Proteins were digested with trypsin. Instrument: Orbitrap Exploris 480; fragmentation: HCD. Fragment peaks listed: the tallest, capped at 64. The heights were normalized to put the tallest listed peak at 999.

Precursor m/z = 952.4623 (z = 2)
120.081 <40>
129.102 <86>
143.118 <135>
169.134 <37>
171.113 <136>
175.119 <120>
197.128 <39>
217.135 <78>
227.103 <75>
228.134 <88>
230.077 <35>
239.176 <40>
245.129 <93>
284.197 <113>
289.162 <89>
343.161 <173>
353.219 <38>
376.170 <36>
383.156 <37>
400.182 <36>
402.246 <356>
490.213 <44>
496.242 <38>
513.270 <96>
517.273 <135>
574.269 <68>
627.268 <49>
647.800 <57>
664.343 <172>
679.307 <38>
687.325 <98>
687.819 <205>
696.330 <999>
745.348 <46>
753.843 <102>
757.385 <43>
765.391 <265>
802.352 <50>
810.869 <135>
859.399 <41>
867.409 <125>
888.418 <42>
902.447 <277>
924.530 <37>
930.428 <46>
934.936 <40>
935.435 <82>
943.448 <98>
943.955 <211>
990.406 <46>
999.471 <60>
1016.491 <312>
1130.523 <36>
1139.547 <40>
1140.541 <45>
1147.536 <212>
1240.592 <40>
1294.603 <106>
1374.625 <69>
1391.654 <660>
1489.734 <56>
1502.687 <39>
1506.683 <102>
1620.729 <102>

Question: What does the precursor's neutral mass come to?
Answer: By the relation M = (m/z − 1.00728) × 2, M is 1902.910 Da.

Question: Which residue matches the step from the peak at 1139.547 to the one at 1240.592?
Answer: They sit 101.045 apart, and that matches threonine (T) (residue mass 101.048).

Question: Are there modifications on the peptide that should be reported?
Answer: No, none.

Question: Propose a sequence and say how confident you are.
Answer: GLINDPFMNHTFDINR
How sure: confident, 99%
Runners-up: none

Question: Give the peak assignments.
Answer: {"120.08": "imm F", "143.12": "a2", "171.11": "b2", "175.12": "y1", "217.14": "int. PF-CO", "228.13": "int. IN", "230.08": "int. ND", "245.13": "int. PF", "284.20": "b3", "289.16": "y2", "343.16": "int. IND", "376.17": "int. PFM", "402.25": "y3", "490.21": "int. PFMN", "496.24": "b5-NH3", "513.27": "b5", "517.27": "y4", "574.27": "y9(2+)", "627.27": "int. PFMNH", "647.80": "y10(2+)", "664.34": "y5", "687.33": "y11-H2O(2+)", "687.82": "y11-NH3(2+)", "696.33": "y11(2+)", "753.84": "y12(2+)", "757.39": "b7", "765.39": "y6", "802.35": "y13-NH3(2+)", "810.87": "y13(2+)", "867.41": "y14(2+)", "888.42": "b8", "902.45": "y7", "943.45": "p-H2O(2+)", "943.96": "p-NH3(2+)", "999.47": "y8-NH3", "1016.49": "y8", "1139.55": "b10", "1140.54": "b10 M+1", "1147.54": "y9", "1240.59": "b11", "1294.60": "y10", "1374.63": "y11-NH3", "1391.65": "y11", "1502.69": "b13", "1506.68": "y12", "1620.73": "y13"}

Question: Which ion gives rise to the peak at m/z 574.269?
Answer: For m/z 574.269, the assignment is y9(2+): the last 9 residues (MNHTFDINR), charge 2+.

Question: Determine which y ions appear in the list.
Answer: y1, y2, y3, y4, y5, y6, y7, y8, y9, y10, y11, y12, y13 and y14.

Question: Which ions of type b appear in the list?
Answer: b2, b3, b5, b7, b8, b10, b11 and b13.